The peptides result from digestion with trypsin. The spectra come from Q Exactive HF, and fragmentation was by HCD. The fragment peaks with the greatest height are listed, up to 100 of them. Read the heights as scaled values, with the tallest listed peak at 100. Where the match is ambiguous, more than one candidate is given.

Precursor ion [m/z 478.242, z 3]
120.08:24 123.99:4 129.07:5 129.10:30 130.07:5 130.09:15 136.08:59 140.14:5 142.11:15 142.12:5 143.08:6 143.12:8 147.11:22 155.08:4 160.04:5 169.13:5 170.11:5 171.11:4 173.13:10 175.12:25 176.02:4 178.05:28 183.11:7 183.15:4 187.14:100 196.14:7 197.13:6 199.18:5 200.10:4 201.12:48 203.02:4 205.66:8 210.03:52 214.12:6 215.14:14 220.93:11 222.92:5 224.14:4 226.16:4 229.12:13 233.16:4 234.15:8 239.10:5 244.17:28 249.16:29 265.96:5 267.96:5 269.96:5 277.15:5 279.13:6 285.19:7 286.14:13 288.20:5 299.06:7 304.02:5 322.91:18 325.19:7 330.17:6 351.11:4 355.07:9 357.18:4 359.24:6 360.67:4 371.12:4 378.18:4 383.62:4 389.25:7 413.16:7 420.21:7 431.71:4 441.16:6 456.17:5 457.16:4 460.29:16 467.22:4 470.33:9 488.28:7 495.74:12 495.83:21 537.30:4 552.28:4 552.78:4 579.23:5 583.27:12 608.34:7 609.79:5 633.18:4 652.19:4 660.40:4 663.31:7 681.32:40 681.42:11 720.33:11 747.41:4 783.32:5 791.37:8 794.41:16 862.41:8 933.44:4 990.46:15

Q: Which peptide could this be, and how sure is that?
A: TIDLGAAAHYTGDK - 0.99

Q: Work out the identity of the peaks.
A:
a2: 187.14
Imm-Y: 136.08
y1-H2O: 129.10
y1: 147.11
y10: 990.46
y1-NH3: 130.09
b2: 215.14
internal DLG: 286.14
y5: 583.27
y10++: 495.74
y6: 720.33
y7: 791.37
y8: 862.41
y4: 420.21
b2-H2O: 197.13
internal AAA: 214.12
b3: 330.17
y12++: 609.79
y8++: 431.71
internal DLGA: 357.18
internal GAA: 200.10
y9: 933.44
y9++: 467.22
y6++: 360.67
y11++ isotope: 552.78
y11++: 552.28

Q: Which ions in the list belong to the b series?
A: b2 and b3.

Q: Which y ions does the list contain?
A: y1, y4, y5, y6, y7, y8, y9, y10, y11 and y12.

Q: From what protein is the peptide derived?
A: Clathrin interactor 1 (CLINT1, Q14677), residues 284 to 297.

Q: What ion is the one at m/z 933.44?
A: m/z: 933.44 | Ion: y9 | Description: the last 9 residues (AAAHYTGDK), charge 1+